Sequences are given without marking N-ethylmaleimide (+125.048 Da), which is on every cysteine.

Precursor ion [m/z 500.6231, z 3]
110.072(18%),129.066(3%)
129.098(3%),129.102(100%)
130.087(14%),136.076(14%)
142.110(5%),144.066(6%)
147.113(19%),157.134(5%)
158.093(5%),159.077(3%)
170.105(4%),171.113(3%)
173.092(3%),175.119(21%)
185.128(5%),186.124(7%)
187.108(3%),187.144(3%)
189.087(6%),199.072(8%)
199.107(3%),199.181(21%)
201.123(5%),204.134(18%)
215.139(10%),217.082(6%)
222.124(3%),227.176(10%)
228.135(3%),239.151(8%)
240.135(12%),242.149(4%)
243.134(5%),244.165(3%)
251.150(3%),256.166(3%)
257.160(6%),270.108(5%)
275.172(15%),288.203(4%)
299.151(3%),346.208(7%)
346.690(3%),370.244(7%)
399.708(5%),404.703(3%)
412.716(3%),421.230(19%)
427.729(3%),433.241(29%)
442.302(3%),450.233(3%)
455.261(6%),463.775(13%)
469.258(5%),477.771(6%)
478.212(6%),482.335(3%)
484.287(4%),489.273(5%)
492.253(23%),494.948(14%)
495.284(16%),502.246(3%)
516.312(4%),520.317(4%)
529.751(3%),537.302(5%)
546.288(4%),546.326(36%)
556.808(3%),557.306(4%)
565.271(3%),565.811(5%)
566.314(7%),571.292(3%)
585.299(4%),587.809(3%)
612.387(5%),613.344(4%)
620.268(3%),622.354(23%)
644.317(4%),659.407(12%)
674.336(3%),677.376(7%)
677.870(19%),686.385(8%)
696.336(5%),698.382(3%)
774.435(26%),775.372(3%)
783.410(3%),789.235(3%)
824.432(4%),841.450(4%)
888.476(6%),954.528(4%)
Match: KQLGGKNDIISAAGK
Chance of being right: 99%
Precursor mass error: +0.5 ppm
Explained intensity: 64%
Cleavages seen: 14 of 14
Neutral mass: 1498.847 Da
Order not shown by the fragments: none
Fragment matches:
int AG 129.066
y1-H2O 129.102
y1-NH3 130.087
y1 147.113
int SA 159.077
int LG 171.113
y2-H2O 186.124
y2-NH3 187.108
int II-CO 199.181
int IS 201.123
y2 204.134
int II 227.176
int LGG 228.135
b2-H2O 239.151
b2-NH3 240.135
int QL 242.149
b2 257.160
y3 275.172
y4 346.208
b3 370.244
b8-NH3^2 412.716
b8^2 421.230
y5 433.241
b9-NH3^2 469.258
b9^2 477.771
b5 484.287
precursor-NH3^3 494.948
precursor-NH3^3 iso1 495.284
y11^2 537.302
y6 546.326
y12-H2O^2 556.808
y12^2 565.811
b6 612.387
b12^2 613.344
y13^2 622.354
y7 659.407
b14^2 677.376
y14-NH3^2 677.870
y14^2 686.385
y8 774.435
b8-NH3 824.432
b8 841.450
y9 888.476
b9 954.528

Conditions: Sample source (organism): Drosophila melanogaster. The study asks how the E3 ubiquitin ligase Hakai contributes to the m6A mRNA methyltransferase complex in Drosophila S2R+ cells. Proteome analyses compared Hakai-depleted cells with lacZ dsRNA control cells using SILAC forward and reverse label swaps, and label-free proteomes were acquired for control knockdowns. The sample: strain: S2R+; material: cells; genotype: control knockdown (lacZ dsRNA). Peptides were generated by digestion with trypsin. Instrument: Q Exactive Plus, HCD.